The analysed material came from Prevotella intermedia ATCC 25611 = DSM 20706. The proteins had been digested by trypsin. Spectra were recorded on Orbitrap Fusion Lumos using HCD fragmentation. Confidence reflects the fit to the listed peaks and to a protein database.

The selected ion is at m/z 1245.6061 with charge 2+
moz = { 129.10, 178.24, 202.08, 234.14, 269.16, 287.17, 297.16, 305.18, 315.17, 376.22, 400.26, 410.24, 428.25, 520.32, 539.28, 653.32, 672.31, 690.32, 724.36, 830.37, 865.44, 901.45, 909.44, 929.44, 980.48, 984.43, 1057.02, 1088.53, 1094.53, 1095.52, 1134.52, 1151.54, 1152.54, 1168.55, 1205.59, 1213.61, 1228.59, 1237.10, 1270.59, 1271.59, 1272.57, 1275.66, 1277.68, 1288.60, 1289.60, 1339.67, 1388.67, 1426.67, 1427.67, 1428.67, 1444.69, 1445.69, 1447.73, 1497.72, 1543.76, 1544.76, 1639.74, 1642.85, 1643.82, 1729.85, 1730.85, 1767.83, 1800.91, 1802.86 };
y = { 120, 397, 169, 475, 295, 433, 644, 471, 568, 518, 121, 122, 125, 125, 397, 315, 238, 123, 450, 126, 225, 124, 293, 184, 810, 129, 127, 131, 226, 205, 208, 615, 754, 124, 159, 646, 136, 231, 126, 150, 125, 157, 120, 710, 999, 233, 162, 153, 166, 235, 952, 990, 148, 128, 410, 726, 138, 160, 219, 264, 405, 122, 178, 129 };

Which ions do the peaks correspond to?
234.14 y2 +SK | 305.18 y3 +A | 376.22 y4 +A | 539.28 y5 +Y | 653.32 y6 +N | 724.36 y7 +A | 909.44 y9 +GQ | 980.48 y10 +A | 1094.53 y11 +N | 1151.54 y12 +G | 1288.60 y13 +H | 1444.69 y15 +GV | 1543.76 y16 +V | 1729.85 y18 +SV | 865.44 y18^2+ | 1800.91 y19 +A | 1088.53 y22^2+ +IN[Deamidated]M[Oxidation] | 202.08 b3 +GGS | 315.17 b4 +I | 428.25 b5 +I | 690.32 b7 +N[Deamidated]M[Oxidation] | 1339.67 b14 | 129.10 y1-H2O | 287.17 y3-H2O | 1134.52 y12-NH3 | 1270.59 y13-H2O | 1426.67 y15-H2O | 1427.67 y15-NH3 | 297.16 b4-H2O | 410.24 b5-H2O | 672.31 b7-H2O | 830.37 b9-H2O | 929.44 b10-H2O | 1275.66 b14-CH4SO | 400.26 a5 | 1213.61 precursor-CH4SO^2+ | 1237.10 precursor-NH3^2+ | 1152.54 y12 M+1 | 1271.59 y13-H2O M+1 | 1289.60 y13 M+1 | 1428.67 y15-NH3 M+1 | 1445.69 y15 M+1 | 1544.76 y16 M+1 | 1730.85 y18 M+1

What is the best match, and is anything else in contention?
1. GGSIIN[Deamidated]M[Oxidation]ASVVGVHGNAGQANYAASK, probability 98%

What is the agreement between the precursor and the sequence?
That is an error of +0.3 ppm, since the calculated m/z is 1245.6057.

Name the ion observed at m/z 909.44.
The m/z 909.44 peak is y9, meaning the last 9 residues (GQANYAASK), charge 1+.

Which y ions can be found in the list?
y2, y3, y4, y5, y6, y7, y9, y10, y11, y12, y13, y15, y16, y18, y19 and y22.

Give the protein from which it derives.
3-oxoacyl-[acyl-carrier-protein] reductase (fabG, A0A0H5BA35), residues 135 to 160.